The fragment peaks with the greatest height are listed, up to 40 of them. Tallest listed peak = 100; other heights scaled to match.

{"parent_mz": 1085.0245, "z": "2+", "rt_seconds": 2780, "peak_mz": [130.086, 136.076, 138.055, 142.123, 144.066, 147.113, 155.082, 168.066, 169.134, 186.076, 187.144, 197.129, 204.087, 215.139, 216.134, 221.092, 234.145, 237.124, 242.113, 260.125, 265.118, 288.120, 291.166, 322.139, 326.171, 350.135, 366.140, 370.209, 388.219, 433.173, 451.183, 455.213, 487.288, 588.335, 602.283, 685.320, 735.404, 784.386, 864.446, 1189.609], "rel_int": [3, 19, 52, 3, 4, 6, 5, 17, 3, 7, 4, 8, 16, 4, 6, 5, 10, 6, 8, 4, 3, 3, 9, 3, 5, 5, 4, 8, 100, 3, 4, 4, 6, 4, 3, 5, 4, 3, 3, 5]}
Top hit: ITYGETGGNSPVQ[Deamidated]EFTVPGSK
Est. probability: 90%
Modifications: deamidation on Q13
Formula: C95H145N23O35
Calculated mass: 2168.0273 Da
Error: +3.3 ppm
Bonds covered: 10 of 20
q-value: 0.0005
Source protein: Fibronectin (FN1, Q28377)
Organism: Equus caballus
Neutral mass: 2168.034 Da
Residues the ladder does not order: I1-T2, Y3-S10, P11-Q13
Fragment ions: 130.086 (y1-NH3), 136.076 (immonium Y), 147.113 (y1), 155.082 (internal PG), 187.144 (a2), 197.129 (b2-H2O), 215.139 (b2), 216.134 (y2-H2O), 221.092 (internal YG), 234.145 (y2), 237.124 (internal TY-CO), 242.113 (internal PGS), 265.118 (internal TY), 288.120 (internal GET), 291.166 (y3), 322.139 (internal TYG), 326.171 (internal PVQ[Deamidated]), 350.135 (internal YGE), 370.209 (y4-H2O), 388.219 (y4), 451.183 (internal TYGE), 455.213 (internal PVQ[Deamidated]E), 487.288 (y5), 588.335 (y6), 602.283 (internal PVQ[Deamidated]EF), 735.404 (y7), 864.446 (y8), 1189.609 (y11)

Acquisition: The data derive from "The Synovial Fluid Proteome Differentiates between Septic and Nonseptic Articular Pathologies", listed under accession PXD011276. The sample material stems from Equus caballus. Conditions of this sample: material: synovial fluid; health: osteochondrosis; extract: ProteoMiner low-abundance protein enrichment, on-bead tryptic digest. Digest: trypsin. Acquisition was done on Q Exactive.